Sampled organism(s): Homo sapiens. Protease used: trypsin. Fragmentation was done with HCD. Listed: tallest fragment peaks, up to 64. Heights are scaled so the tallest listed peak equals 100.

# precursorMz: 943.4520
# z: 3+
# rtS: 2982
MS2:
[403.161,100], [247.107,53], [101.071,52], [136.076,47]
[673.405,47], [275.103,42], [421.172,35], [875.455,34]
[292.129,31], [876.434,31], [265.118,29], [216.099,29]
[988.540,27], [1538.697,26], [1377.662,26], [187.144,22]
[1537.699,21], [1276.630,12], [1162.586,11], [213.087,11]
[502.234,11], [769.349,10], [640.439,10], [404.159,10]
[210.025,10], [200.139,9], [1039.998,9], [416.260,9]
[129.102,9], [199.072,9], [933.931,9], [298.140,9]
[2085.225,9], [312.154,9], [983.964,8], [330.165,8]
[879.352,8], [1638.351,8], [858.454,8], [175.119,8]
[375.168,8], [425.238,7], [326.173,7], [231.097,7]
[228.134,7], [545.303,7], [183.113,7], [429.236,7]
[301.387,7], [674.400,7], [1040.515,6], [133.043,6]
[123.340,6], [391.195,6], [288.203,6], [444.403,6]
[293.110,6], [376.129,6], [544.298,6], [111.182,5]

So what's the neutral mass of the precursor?
Mass (neutral) 2827.334 Da, computed as (m/z − 1.00728) × 3.

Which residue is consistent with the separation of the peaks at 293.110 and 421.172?
They sit 128.062 apart, and that matches glutamine (Q) (residue mass 128.059).

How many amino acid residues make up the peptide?
23 residues.

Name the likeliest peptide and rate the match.
EYQVETIVDTLC(+57.02)TNMRSDKEQLR - 0.90

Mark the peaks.
y1: 175.119
y2: 288.203
y3: 416.260
y4: 545.303
y5: 673.405
y7: 875.455
y9: 1162.586
y10: 1276.630
y12: 1537.699
y12²⁺: 769.349
y14²⁺: 876.434
y15²⁺: 933.931
b2: 293.110
b3: 421.172
y7-H2O²⁺: 429.236
b2-H2O: 275.103
b3-H2O: 403.161
b4-H2O: 502.234
a2: 265.118
internal-QV-CO: 200.139
internal-ET-H2O: 213.087
internal-TN: 216.099
internal-QV: 228.134
internal-ET: 231.097
internal-YQ: 292.129
internal-VET-H2O: 312.154
internal-VET: 330.165
internal-TLC(+57.02): 375.168
internal-C(+57.02)TN: 376.129
internal-YQV: 391.195
imm Q: 101.071
imm C(cam): 133.043
imm Y: 136.076
y12+i: 1538.697

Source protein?
Cullin-associated NEDD8-dissociated protein 2 (CAND2, O75155), residues 81 to 103.